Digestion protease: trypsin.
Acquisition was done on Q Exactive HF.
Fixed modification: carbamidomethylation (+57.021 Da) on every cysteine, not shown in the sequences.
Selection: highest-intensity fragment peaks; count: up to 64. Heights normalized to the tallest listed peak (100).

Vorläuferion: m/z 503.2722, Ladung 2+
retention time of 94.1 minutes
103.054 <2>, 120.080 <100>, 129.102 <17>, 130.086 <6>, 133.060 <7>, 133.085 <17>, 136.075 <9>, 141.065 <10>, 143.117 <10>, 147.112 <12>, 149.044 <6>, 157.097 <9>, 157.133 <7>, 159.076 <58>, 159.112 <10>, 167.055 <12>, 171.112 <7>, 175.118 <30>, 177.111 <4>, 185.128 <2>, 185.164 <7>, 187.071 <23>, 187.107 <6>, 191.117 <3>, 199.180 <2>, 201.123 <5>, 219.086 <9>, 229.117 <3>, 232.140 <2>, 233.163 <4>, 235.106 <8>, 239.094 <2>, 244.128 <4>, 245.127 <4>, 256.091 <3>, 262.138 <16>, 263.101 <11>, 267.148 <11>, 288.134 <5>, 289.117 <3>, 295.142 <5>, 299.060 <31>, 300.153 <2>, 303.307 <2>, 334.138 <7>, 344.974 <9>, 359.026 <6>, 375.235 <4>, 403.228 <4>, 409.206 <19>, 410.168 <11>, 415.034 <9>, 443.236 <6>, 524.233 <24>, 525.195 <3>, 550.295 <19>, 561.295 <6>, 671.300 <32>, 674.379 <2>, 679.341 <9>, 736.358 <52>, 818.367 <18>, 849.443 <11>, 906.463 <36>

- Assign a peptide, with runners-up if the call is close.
  VGLGEFLN[Deamidated]R
Conf.: very strong

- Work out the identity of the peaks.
  175.118 (y1), 403.228 (y3), 550.295 (y4), 679.341 (y5), 736.358 (y6), 849.443 (y7), 906.463 (y8), 157.097 (b2), 129.102 (a2), 300.153 (internal LGE), 334.138 (internal GEF), 120.080 (imm F)

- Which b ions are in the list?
  b2.

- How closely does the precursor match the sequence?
  Calculated m/z 503.2718 implies an error of +0.7 ppm.